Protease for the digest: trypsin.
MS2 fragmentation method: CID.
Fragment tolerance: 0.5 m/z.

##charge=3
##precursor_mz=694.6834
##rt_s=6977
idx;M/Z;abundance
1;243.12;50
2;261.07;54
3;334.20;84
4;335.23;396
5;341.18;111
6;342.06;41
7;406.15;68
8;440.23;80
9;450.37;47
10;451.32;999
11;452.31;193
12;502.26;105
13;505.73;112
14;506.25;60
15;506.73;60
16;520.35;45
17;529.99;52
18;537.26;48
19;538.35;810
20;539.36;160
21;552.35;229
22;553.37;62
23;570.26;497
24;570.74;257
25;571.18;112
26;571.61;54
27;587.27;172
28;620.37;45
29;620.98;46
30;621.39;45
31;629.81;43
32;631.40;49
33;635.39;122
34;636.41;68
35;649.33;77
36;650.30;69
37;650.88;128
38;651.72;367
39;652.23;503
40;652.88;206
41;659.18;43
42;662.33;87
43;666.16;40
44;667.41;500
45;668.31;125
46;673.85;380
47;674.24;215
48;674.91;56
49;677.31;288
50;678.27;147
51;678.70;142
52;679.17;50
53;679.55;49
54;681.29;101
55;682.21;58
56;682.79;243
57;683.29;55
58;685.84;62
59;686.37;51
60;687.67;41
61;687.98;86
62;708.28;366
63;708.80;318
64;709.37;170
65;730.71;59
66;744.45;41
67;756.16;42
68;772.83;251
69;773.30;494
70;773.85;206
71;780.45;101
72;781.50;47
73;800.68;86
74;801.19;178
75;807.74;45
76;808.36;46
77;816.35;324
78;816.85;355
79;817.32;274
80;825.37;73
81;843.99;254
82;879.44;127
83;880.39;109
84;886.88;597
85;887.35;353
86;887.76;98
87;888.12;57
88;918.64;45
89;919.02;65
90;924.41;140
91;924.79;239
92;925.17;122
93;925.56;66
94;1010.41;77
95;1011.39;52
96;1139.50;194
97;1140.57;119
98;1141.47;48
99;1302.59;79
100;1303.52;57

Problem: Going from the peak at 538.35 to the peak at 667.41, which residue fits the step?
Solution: The gap is 129.06, which matches glutamate (E), residue mass 129.04.

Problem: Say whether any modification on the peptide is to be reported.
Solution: Yes, a TMTpro tag on the N-terminus, carbamidomethylation on C3 and a TMTpro tag on K12.

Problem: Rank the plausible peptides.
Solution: {"(+304.21)-DVC(+57.02)EAMEYLESK(+304.21)": "high"}

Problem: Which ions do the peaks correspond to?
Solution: y1 at 451.32; y2 at 538.35; y3 at 667.41; y3++ at 334.20; y4 at 780.45; b4 at 808.36; b5 at 879.44; b6 at 1010.41; b6++ at 505.73; b7 at 1139.50; b7++ at 570.26; b8 at 1302.59; b8++ at 652.23; b9++ at 708.28; b10++ at 773.30; b11++ at 816.85; y2-H2O at 520.35; y3-H2O at 649.33; y1 iso1 at 452.31; y2 iso1 at 539.36; y3 iso1 at 668.31; y4 iso1 at 781.50; b6 iso1 at 1011.39; b7 iso1 at 1140.57; b8 iso1 at 1303.52

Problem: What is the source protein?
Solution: Tyrosine-protein kinase BTK (BTK, Q06187), residues 504 to 515.